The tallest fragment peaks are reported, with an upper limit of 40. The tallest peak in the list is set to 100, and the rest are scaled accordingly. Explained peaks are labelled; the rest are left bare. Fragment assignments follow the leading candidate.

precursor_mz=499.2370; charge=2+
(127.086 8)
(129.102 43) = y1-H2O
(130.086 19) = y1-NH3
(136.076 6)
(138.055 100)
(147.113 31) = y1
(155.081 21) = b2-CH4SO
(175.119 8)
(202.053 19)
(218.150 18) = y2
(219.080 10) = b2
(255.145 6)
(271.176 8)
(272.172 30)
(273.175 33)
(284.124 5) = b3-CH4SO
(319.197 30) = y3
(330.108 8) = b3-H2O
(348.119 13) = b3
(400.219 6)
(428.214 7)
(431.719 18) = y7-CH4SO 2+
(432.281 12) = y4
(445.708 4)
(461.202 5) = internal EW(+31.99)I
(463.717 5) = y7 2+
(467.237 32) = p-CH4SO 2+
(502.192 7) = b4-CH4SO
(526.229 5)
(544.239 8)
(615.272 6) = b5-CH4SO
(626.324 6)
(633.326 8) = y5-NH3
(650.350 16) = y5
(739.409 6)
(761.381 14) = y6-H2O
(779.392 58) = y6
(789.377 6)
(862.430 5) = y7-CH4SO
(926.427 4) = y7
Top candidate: AM(+15.99)EW(+31.99)ITAK
Assignment confidence: 90%
Modified residues: oxidation on M2 and dioxidation on W4; Formula: C43H68N10O15S; Monoisotopic mass: 996.4586 Da; Matched intensity: 59%; Protein: ATP-dependent 6-phosphofructokinase, platelet type (PFKP, Q01813); Species: Homo sapiens; Residues whose order the peaks leave open: none

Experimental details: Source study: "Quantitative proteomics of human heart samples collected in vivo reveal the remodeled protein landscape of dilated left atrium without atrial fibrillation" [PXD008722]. Source organism: Homo sapiens. Conditions of this sample: material: right atrium biopsy; clinical group: mitral valve regurgitation; fraction: 9. Protease used: trypsin. Fragmentation was carried out by HCD, with Q Exactive as the instrument.